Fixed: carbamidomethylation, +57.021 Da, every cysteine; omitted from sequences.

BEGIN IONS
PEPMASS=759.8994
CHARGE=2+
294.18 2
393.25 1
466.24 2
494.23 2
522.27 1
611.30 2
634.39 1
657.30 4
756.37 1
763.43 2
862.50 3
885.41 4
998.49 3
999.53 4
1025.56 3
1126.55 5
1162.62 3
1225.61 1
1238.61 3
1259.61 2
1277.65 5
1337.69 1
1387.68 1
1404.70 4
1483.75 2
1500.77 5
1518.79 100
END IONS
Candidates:
1. LQDHYVELQVFK [very strong]
Modifications: none; Calculated mass: 1517.7878 Da; Precursor error: -2.4 ppm; Bond coverage: 9 of 11; Neutral mass: 1517.784 Da; Residues the ladder does not order: L1-Q2, F11-K12
Peaks accounted for: 294.18 y2; 393.25 y3; 466.24 a4; 494.23 b4; 634.39 y5; 657.30 b5; 756.37 b6; 763.43 y6; 862.50 y7; 885.41 b7; 998.49 b8; 1025.56 y8; 1126.55 b9; 1162.62 y9; 1225.61 b10; 1277.65 y10; 1387.68 y11-H2O; 1518.79 parent

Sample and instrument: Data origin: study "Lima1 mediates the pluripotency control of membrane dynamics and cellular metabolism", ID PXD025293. The sample comes from Mus musculus. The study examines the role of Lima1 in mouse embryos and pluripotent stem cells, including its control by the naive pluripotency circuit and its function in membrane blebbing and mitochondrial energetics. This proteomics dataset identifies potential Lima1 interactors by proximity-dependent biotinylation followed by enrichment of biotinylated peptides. Sample details: treatment: proximity-dependent biotinylation of Lima1 interactors; extract: anti-biotin antibody enrichment of biotinylated peptides. Enzyme used for proteolysis: trypsin. Measurements were performed with timsTOF Pro as the instrument. Fragments with a clear isotope pattern were recalculated as singly charged ions.